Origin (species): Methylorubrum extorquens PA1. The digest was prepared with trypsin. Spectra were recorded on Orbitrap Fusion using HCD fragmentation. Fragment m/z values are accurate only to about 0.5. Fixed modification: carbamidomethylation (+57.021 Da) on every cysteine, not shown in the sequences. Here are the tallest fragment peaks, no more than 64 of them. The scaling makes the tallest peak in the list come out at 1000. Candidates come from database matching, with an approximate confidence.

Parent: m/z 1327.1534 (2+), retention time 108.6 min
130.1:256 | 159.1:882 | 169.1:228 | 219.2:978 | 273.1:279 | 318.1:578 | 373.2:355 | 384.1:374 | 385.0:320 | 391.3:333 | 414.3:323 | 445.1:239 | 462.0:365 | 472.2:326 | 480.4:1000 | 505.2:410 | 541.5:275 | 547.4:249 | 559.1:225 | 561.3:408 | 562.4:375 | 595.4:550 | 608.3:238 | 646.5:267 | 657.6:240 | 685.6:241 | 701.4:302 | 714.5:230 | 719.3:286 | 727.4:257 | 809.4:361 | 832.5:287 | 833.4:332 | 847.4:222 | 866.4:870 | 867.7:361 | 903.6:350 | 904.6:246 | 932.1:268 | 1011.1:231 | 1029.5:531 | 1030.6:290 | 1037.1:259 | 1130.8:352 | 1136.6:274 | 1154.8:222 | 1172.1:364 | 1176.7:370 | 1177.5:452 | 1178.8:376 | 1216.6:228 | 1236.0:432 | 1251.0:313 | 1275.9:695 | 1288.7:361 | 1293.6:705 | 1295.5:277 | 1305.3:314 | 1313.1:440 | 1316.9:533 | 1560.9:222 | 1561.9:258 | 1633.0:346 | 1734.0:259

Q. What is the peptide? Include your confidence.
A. FAVWGGTMATAGDLVFYGTLDGYLK
Est. probability: 0.99

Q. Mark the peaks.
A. 480.4 y4, 595.4 y5, 809.4 y7, 866.4 y8, 1029.5 y9, 1176.7 y10, 1560.9 y14, 219.2 b2, 318.1 b3, 561.3 b5, 719.3 b7, 130.1 y1-NH3, 701.4 b7-H2O, 832.5 b8-H2O, 159.1 immonium W, 1030.6 y9+i, 1561.9 y14+i

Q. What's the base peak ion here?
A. Assignment for m/z 480.4: y4, i.e. the last 4 residues (GYLK), charge 1+.